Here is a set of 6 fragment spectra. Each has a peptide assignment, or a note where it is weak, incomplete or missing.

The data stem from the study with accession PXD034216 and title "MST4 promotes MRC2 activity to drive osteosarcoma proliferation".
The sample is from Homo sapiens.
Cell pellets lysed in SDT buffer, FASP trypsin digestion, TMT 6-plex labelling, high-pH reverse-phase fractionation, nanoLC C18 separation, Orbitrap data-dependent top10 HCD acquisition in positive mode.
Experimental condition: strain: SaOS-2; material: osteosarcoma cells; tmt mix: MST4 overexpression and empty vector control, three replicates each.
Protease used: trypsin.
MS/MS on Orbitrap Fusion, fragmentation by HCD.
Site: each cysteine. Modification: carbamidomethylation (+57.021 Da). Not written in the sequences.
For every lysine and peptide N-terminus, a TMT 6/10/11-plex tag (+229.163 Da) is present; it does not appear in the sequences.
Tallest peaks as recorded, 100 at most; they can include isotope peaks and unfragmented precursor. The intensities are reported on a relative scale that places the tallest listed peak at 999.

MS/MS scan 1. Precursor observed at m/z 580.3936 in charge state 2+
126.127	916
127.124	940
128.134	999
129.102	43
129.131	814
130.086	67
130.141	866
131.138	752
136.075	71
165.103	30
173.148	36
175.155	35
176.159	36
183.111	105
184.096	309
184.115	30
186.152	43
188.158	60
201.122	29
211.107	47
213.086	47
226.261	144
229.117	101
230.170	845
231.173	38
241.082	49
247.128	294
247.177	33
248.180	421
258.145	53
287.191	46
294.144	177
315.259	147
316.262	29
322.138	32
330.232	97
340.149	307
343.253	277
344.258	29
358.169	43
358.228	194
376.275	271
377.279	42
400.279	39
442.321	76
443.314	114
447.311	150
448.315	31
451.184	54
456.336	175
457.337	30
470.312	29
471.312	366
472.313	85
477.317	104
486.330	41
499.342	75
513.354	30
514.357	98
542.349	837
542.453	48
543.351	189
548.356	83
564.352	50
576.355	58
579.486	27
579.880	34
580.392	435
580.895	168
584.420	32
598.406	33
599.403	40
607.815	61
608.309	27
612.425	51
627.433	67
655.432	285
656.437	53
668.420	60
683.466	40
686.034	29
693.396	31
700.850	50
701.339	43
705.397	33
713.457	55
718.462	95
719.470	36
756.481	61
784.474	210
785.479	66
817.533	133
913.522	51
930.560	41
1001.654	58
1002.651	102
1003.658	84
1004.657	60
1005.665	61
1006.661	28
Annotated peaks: 126.127 reporter | 127.124 reporter | 128.134 reporter | 129.131 reporter | 130.141 reporter | 131.138 reporter | 230.170 intact tag | 231.173 intact tag M+1 | 315.259 a1+ | 316.262 a1+ M+1 | 343.253 b1+ | 344.258 b1+ M+1 | 376.275 y1+ | 377.279 y1+ M+1 | 442.321 b2+ | 477.317 y2+ | 499.342 b3+ | 548.356 y3+ | 580.392 parent++ | 580.895 parent++ M+1 | 612.425 b4+ | 683.466 b5+ | 718.462 y5+ | 719.470 y5+ M+1 | 817.533 y6+
Peptide candidates:
#1 IVGLATK - about even

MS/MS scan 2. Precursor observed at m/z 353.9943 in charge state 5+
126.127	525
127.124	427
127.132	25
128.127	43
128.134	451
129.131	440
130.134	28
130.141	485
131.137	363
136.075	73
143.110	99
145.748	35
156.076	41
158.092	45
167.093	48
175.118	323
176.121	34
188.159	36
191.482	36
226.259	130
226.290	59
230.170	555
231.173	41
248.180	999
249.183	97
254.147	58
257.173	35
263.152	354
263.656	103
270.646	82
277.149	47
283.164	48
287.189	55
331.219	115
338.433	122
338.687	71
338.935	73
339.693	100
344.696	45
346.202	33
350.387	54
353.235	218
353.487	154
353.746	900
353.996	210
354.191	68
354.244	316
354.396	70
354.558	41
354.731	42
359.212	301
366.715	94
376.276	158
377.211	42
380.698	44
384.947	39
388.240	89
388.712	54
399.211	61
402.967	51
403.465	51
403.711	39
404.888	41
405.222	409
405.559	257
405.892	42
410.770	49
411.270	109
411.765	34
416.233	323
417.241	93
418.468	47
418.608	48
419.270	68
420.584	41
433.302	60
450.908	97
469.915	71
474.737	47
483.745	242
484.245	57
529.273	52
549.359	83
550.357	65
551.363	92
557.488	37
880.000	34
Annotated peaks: nothing assigned
Peptide candidates: no peptide assigned

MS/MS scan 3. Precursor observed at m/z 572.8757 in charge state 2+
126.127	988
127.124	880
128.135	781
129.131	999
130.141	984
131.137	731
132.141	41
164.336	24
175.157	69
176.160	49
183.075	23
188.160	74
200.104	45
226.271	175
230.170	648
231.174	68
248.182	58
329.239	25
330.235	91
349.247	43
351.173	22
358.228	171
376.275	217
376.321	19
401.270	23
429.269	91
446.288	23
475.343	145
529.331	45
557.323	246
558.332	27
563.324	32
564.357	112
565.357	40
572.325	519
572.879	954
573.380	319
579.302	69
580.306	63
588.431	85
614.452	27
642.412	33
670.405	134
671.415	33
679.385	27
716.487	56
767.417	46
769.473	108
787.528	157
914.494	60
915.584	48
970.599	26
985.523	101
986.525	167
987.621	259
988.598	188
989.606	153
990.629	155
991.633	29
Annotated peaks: nothing assigned
Peptide candidates: unknown

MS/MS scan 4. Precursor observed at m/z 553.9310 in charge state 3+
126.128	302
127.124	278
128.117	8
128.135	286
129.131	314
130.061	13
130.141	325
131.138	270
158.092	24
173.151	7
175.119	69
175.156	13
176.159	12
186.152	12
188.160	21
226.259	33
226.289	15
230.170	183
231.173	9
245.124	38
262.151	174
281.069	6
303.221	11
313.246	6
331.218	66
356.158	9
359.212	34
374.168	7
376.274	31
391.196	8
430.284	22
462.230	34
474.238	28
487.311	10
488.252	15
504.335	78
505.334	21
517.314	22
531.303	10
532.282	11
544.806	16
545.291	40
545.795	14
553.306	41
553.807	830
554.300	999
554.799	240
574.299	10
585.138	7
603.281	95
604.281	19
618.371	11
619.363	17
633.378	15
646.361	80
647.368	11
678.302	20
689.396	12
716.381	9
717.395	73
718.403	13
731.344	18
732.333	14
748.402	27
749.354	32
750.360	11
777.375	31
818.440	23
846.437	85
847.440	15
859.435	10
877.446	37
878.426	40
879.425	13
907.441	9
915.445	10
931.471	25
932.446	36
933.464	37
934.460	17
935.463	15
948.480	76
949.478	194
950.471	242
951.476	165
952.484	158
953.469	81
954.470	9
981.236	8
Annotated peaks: nothing assigned
Peptide candidates: not identified

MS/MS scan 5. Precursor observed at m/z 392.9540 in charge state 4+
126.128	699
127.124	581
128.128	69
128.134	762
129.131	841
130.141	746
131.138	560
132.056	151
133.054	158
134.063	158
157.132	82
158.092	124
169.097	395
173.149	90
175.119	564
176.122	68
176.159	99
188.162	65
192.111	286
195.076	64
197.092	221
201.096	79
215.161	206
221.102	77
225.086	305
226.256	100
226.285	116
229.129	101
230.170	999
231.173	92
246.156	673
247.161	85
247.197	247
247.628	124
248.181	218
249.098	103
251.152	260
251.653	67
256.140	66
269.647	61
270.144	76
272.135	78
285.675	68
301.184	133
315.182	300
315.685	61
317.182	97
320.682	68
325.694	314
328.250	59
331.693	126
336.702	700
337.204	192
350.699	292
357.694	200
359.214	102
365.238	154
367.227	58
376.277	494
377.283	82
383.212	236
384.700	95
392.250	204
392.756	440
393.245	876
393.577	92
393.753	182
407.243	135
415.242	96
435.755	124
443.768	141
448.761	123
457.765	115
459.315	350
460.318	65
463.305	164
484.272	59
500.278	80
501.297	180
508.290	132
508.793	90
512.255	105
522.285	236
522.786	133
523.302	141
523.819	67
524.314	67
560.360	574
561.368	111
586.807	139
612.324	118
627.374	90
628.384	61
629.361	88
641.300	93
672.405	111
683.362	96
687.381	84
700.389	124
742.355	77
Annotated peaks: nothing assigned
Peptide candidates: unidentified

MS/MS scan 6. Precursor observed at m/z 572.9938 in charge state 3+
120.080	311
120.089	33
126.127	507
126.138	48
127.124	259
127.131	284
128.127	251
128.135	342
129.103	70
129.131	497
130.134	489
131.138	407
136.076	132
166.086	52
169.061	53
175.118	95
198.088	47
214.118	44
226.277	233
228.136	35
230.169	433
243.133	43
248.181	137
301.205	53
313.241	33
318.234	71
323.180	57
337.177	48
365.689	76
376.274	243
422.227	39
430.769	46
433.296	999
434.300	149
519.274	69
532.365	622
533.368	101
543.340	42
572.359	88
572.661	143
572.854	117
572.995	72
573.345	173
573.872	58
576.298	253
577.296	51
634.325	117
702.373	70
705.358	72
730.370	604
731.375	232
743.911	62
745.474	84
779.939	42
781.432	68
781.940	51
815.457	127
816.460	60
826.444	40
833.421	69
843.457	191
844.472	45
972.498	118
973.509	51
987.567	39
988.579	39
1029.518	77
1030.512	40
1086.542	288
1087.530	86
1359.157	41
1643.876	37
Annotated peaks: nothing assigned
Peptide candidates: no reliable match